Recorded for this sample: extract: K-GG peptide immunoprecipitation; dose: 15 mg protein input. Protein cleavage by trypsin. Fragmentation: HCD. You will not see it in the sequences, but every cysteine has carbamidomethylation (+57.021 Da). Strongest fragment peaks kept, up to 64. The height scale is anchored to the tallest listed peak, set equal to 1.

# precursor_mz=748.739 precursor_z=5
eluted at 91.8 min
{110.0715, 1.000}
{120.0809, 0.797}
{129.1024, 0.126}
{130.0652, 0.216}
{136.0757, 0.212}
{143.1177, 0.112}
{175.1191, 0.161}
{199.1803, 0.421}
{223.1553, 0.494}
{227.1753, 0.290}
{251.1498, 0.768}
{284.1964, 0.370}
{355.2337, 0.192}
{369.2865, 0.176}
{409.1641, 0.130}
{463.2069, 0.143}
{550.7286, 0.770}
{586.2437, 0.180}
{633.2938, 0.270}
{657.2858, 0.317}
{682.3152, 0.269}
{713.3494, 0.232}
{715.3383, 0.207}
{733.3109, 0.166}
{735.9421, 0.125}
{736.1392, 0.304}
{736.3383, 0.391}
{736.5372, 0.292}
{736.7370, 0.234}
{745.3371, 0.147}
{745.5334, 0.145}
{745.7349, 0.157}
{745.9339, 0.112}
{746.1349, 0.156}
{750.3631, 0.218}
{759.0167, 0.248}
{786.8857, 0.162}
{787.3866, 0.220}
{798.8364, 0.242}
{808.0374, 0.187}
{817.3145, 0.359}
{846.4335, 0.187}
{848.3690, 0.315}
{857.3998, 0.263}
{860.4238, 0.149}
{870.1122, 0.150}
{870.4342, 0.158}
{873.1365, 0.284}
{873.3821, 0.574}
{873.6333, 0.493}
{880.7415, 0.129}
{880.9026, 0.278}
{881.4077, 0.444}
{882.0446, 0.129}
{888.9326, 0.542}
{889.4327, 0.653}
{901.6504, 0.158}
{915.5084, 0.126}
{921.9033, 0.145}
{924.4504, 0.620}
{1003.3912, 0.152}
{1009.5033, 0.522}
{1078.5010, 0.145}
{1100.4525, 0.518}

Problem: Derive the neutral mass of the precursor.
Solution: Evaluating 5 × (m/z − 1.00728) gives 3738.659 Da.

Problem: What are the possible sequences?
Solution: HLYTADM[Oxidation]FTHGIQSAAHFVMFFAPWCGHCQR (secure)

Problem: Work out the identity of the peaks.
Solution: {"175.1191": "y_1", "463.2069": "y_3", "657.2858": "y_5", "817.3145": "y_6", "409.1641": "y_6++", "1003.3912": "y_7", "1100.4525": "y_8", "550.7286": "y_8++", "586.2437": "y_9++", "733.3109": "y_11++", "798.8364": "y_12++", "921.9033": "y_14++", "251.1498": "b_2", "848.3690": "b_7", "880.9026": "b_16++", "633.2938": "b_17+++", "682.3152": "b_18+++", "715.3383": "b_19+++", "759.0167": "b_20+++", "808.0374": "b_21+++", "880.7415": "b_23+++", "223.1553": "a_2", "735.9421": "precursor-CH4SO^5", "745.3371": "precursor-NH3^5", "110.0715": "immonium H", "120.0809": "immonium F", "136.0757": "immonium Y", "736.1392": "precursor-CH4SO^5 13C", "736.3383": "precursor-CH4SO^5 13C2", "736.5372": "precursor-CH4SO^5 13C3", "745.5334": "precursor-NH3^5 13C", "745.7349": "precursor-NH3^5 13C2", "745.9339": "precursor-NH3^5 13C3", "881.4077": "b_16++ 13C"}

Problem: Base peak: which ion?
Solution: m/z 110.0715 is labelled immonium H, which refers to the immonium ion of histidine.

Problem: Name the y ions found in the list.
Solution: y1, y3, y5, y6, y7, y8, y9, y11, y12 and y14.

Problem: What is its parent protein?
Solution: Thioredoxin domain-containing protein 5 (TXNDC5, Q8NBS9), residues 64 to 94.